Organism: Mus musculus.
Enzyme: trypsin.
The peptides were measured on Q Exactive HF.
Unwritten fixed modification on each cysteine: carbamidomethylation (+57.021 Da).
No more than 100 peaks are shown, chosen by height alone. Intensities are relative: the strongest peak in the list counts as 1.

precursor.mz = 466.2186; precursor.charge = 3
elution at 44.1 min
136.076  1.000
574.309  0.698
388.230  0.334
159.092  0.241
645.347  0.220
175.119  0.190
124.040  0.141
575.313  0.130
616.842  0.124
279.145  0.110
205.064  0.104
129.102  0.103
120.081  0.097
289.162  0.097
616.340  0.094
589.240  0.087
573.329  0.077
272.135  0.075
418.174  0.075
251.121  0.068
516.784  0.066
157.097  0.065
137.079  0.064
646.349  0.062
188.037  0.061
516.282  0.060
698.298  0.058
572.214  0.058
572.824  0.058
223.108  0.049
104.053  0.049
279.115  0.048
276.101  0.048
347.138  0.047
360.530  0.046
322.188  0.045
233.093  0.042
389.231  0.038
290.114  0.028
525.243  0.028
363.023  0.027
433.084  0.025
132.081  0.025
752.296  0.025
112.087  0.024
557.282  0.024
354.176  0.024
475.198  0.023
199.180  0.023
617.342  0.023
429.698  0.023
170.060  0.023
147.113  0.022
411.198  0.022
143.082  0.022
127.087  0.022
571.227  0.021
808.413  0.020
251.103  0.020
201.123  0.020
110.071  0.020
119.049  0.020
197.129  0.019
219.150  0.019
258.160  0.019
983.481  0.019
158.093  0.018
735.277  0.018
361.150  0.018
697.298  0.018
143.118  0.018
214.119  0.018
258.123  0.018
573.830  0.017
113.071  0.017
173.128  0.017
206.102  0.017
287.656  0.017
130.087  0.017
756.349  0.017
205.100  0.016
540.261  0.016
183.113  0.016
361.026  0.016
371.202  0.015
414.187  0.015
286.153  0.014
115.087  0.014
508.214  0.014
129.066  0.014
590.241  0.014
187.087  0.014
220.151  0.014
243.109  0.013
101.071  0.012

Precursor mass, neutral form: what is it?
M = (m/z − 1.00728) × 3 = 1395.634 Da.

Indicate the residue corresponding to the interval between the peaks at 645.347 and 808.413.
Gap: 163.066 | Match: tyrosine (Y) | Residue mass: 163.063

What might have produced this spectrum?
1. GM[+15.9949]AAAGNYAWVNR, probability 99%

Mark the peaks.
175.119 is y1, 289.162 is y2, 388.230 is y3, 574.309 is y4, 287.656 is y4(2+), 645.347 is y5, 808.413 is y6, 205.064 is b2, 276.101 is b3, 347.138 is b4, 418.174 is b5, 475.198 is b6, 589.240 is b7, 752.296 is b8, 158.093 is y1-NH3, 272.135 is y2-NH3, 371.202 is y3-NH3, 557.282 is y4-NH3, 279.145 is y4-NH3(2+), 354.176 is b5-CH4SO, 411.198 is b6-CH4SO, 525.243 is b7-CH4SO, 571.227 is b7-H2O, 572.214 is b7-NH3, 735.277 is b8-NH3, 101.071 is internal AG-CO, 115.087 is internal AA-CO, 129.066 is internal AG, 143.082 is internal AA, 214.119 is internal VN, 243.109 is internal AGN, 258.123 is internal AW, 258.160 is internal WV-CO, 286.153 is internal WV, 104.053 is immonium M, 112.087 is immonium R-NH3, 136.076 is immonium Y, 159.092 is immonium W, 137.079 is immonium Y 13C, 389.231 is y3 13C, 575.313 is y4 13C, 590.241 is b7 13C, 646.349 is y5 13C

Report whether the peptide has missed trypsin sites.
The peptide contains none.

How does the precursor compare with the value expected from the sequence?
Against the calculated m/z of 466.2191, the error is -1.0 ppm.

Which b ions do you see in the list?
b2, b3, b4, b5, b6, b7 and b8.

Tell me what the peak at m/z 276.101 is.
m/z 276.101 is assigned as b3, that is, the first 3 residues (GMA), charge 1+.